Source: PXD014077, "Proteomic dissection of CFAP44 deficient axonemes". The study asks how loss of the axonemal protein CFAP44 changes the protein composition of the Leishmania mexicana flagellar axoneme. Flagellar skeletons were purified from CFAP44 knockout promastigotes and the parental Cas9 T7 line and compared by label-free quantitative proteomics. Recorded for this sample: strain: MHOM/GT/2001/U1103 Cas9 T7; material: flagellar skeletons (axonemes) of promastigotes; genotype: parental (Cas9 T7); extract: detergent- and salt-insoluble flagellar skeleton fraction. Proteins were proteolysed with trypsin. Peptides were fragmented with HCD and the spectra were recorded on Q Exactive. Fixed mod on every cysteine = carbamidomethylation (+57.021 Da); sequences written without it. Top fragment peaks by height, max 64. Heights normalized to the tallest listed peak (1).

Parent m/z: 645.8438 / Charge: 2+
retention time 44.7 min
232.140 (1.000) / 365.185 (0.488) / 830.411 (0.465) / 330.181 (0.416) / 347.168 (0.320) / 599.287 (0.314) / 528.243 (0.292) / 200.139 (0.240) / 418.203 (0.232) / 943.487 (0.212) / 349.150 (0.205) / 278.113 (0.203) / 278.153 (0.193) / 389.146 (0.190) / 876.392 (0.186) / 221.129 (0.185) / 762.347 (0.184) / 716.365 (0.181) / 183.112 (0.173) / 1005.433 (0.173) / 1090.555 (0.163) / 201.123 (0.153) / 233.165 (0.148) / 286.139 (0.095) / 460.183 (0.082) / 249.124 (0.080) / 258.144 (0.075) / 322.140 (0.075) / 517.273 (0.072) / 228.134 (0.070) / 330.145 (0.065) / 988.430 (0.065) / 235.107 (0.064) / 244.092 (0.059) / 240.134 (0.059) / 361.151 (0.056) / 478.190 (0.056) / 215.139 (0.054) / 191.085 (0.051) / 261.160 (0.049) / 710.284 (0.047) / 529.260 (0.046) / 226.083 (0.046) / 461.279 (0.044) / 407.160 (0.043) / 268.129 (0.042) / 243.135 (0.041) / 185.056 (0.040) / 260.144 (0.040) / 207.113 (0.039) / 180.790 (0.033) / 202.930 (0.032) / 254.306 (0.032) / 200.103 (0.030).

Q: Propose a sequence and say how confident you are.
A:
* VTFLNAQVAN(+0.98)GR (0.99)

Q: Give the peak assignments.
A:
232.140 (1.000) [y2] / 365.185 (0.488) [?] / 830.411 (0.465) [y8] / 330.181 (0.416) [b3-H2O] / 347.168 (0.320) [y3] / 599.287 (0.314) [?] / 528.243 (0.292) [?] / 200.139 (0.240) [LN-CO internal] / 418.203 (0.232) [y4] / 943.487 (0.212) [y9] / 349.150 (0.205) [?] / 278.113 (0.203) [?] / 278.153 (0.193) [?] / 389.146 (0.190) [?] / 876.392 (0.186) [?] / 221.129 (0.185) [TF-CO internal] / 762.347 (0.184) [?] / 716.365 (0.181) [y7] / 183.112 (0.173) [b2-H2O] / 1005.433 (0.173) [?] / 1090.555 (0.163) [y10] / 201.123 (0.153) [b2] / 233.165 (0.148) [FL-CO internal] / 286.139 (0.095) [VAN(+0.98) internal] / 460.183 (0.082) [?] / 249.124 (0.080) [TF internal] / 258.144 (0.075) [?] / 322.140 (0.075) [?] / 517.273 (0.072) [y5] / 228.134 (0.070) [LN internal] / 330.145 (0.065) [y3-NH3] / 988.430 (0.065) [?] / 235.107 (0.064) [?] / 244.092 (0.059) [AN(+0.98)G internal] / 240.134 (0.059) [?] / 361.151 (0.056) [?] / 478.190 (0.056) [?] / 215.139 (0.054) [?] / 191.085 (0.051) [?] / 261.160 (0.049) [FL internal] / 710.284 (0.047) [?] / 529.260 (0.046) [?] / 226.083 (0.046) [?] / 461.279 (0.044) [b4] / 407.160 (0.043) [?] / 268.129 (0.042) [?] / 243.135 (0.041) [?] / 185.056 (0.040) [?] / 260.144 (0.040) [?] / 207.113 (0.039) [?] / 180.790 (0.033) [?] / 202.930 (0.032) [?] / 254.306 (0.032) [?] / 200.103 (0.030) [AQ internal].